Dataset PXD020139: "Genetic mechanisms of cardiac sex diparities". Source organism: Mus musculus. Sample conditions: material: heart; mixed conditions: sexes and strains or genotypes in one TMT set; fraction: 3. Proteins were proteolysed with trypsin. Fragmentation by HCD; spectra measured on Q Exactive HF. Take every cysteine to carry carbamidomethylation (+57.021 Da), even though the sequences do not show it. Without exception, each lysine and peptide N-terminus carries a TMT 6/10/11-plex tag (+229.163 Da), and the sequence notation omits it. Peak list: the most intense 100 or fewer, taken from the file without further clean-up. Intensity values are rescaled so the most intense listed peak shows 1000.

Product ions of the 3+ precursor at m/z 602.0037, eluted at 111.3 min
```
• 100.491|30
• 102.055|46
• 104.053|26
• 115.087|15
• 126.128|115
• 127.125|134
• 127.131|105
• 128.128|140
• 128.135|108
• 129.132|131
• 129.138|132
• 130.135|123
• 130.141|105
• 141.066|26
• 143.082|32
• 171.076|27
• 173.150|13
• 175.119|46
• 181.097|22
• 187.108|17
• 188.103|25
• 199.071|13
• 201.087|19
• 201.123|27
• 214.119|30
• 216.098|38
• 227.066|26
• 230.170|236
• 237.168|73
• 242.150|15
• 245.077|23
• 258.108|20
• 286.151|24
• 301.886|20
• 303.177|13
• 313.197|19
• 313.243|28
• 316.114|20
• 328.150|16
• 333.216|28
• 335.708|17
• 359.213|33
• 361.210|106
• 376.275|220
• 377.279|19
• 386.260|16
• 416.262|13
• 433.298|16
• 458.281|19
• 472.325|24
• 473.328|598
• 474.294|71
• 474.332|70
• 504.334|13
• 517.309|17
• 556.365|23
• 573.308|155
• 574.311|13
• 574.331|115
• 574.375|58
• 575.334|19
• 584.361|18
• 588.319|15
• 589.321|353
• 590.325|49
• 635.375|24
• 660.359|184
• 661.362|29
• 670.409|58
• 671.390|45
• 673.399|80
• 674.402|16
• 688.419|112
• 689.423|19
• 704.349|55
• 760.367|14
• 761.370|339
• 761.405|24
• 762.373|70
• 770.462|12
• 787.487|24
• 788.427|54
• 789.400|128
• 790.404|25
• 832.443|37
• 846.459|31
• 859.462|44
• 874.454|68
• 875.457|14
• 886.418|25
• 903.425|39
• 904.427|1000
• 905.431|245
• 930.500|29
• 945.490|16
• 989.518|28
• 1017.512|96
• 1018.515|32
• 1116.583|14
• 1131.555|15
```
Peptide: MLDAEDIVNTPK
Reliability: 0.99
Explained intensity: 74%; Bonds covered: 11 of 11; Neutral mass: 1802.989 Da; Order taken from the database: none
Ion assignments: immonium E 102.06, immonium M 104.05, reporter ion 126.13, reporter ion 127.13, reporter ion 127.13, reporter ion 128.13, reporter ion 128.14, reporter ion 129.13, reporter ion 129.14, reporter ion 130.14, reporter ion 130.14, NT-CO internal 188.10, AE internal 201.09, VN internal 214.12, NT internal 216.10, ED-H2O internal 227.07, intact tag 230.17, y2++ 237.17, ED internal 245.08, DAE internal 316.11, a1 333.22, y4-H2O++ 335.71, b1 361.21, y1 376.28, y1 iso1 377.28, y2 473.33, b2 474.29, y2 iso1 474.33, y3-H2O 556.37, y3 574.38, b3 589.32, b3 iso1 590.33, b4 660.36, b4 iso1 661.36, y4-H2O 670.41, y4-NH3 671.39, y4 688.42, y4 iso1 689.42, a5 761.41, y5-NH3 770.46, y5 787.49, b5 789.40, b5 iso1 790.40, b6-H2O 886.42, b6 904.43, b6 iso1 905.43, a7 989.52, b7 1017.51, b7 iso1 1018.52, b8 1116.58